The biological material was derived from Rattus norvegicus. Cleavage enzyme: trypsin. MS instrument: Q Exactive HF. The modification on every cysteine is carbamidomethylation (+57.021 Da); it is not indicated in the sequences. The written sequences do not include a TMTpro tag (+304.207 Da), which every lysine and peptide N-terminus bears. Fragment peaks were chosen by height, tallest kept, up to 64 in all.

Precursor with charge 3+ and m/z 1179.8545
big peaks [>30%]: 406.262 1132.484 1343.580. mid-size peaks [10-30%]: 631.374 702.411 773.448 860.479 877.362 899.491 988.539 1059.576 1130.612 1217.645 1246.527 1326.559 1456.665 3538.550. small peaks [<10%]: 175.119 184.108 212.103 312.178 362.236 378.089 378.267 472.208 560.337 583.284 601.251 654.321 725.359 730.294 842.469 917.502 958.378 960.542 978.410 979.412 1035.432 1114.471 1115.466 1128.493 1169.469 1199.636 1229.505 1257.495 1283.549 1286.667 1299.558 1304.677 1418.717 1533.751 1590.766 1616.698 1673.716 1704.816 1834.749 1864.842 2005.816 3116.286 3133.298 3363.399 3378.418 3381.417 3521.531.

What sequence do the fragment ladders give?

The precursor appears at m/z 1179.8545 with charge 3+; its neutral mass is 3536.542 Da.

y ions: C-terminus first, starting mass water plus a proton (19.018):
y1 175.119: +156.101 = R
y2 312.178: +137.059 = H
y3 472.208: +160.030 = C(+57.02)
y4 601.251: +129.043 = E
y5 730.294: +129.043 = E
y6 877.362: +147.068 = F
y7 978.410: +101.048 = T
y8 1035.432: +57.022 = G
y9 1132.484: +97.052 = P
y10 1246.527: +114.043 = N
y11 1343.580: +97.053 = P
y12 1456.665: +113.085 = L/I
y13 1616.698: +160.033 = C(+57.02)
y14 1673.716: +57.018 = G
MH+ minus the last y ion: 1863.83 = an open gap

The b-ion series, read from the N-terminus, with a start of 1.007 (one proton):
b1 406.262: +405.255 = T with the terminal +304.21
b3 560.337: +154.075 = a mass that would fit G + P
b4 631.374: +71.037 = A
b5 702.411: +71.037 = A
b6 773.448: +71.037 = A
b7 860.479: +87.031 = S
b8 917.502: +57.023 = G
b9 988.539: +71.037 = A
b10 1059.576: +71.037 = A
b11 1130.612: +71.036 = A
b12 1217.645: +87.033 = S
b13 1304.677: +87.032 = S
b14 1418.717: +114.040 = N
b15 1533.751: +115.034 = D
b16 1590.766: +57.015 = G
b17 1704.816: +114.050 = N
b18 1864.842: +160.026 = C(+57.02)

Together the steps give T[154.075]AAASGAAASSNDGNCGCLPNPGTFEECHR, with each open stretch written as its mass. Read L as L or I.

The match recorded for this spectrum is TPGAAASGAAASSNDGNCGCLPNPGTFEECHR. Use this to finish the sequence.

PG accounts for the 154.075 gap (calc. 154.074).
Its calculated mass is 3536.543 Da, and the precursor gives 3536.542.

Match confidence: 99%
Marked peaks: y9 = 1132.48, y11 = 1343.58, b1 = 406.26, b10 = 1059.58, b9 = 988.54, b6 = 773.45, b11 = 1130.61, b5 = 702.41, b8-H2O = 899.49, b4 = 631.37, y12 = 1456.67, y6 = 877.36, b7 = 860.48, y10 = 1246.53, b12 = 1217.65, y11-NH3 = 1326.56, b8 = 917.50, y5 = 730.29, y8 = 1035.43, y1 = 175.12, y9-NH3 = 1115.47, y4 = 601.25, y3 = 472.21, y14 = 1673.72, int(PN) = 212.10, b15 = 1533.75, b7-H2O = 842.47, y2 = 312.18, y7 = 978.41, b14 = 1418.72, a1 = 378.27, b18 = 1864.84, b13 = 1304.68, int(CGC) = 378.09, y10-NH3 = 1229.51, y9-H2O = 1114.47, y13 = 1616.70, b3 = 560.34, b13-H2O = 1286.67, b17 = 1704.82, b16 = 1590.77, int(PN-CO) = 184.11, a9 = 960.54, b12-H2O = 1199.64